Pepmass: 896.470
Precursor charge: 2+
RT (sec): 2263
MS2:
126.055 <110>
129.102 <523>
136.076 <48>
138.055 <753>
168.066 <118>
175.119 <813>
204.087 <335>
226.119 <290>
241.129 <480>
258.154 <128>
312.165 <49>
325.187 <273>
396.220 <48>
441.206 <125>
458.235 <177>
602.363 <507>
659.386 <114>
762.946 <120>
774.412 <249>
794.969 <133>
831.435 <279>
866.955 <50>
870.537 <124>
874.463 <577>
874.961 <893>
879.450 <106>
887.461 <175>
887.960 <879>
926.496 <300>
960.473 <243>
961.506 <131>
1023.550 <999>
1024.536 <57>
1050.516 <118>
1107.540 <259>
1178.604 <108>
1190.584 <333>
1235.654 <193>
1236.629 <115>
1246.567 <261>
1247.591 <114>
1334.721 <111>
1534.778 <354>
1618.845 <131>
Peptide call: TRAEVKFEGD[+57.0215]TLVNR, 0.85; else something unlisted, 0.15
Calculated monoisotopic mass: 1790.9275 Da; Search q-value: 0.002; Protein: Green fluorescent protein (GFP, P42212); Protein's organism: Aequorea victoria; Order taken from the database: T1-R2, A3-E4, T11-N14
Fragment matches:
175.119,y1
602.363,y5
774.412,y6
831.435,y7
960.473,y8
1107.540,y9
1235.654,y10
1334.721,y11
1534.778,y13
258.154,b2
458.235,b4
961.506,b8
1190.584,b10
241.129,b2-NH3
312.165,b3-NH3
441.206,b4-NH3
887.461,parent-H2O++
887.960,parent-NH3++

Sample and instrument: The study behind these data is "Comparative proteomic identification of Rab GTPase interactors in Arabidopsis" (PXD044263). The biological material was derived from Arabidopsis thaliana. Sample details: strain: Col-0; material: roots; treatment: naphthyl acetic acid; dose: 5 µM; time: 3 days after treatment (17 days growth); medium: 0.3x Murashige and Skoog, 1% sucrose, liquid; extract: anti-GFP co-immunoprecipitation of crosslinked microsomes. Cleaved with trypsin. Spectrometer: Q Exactive.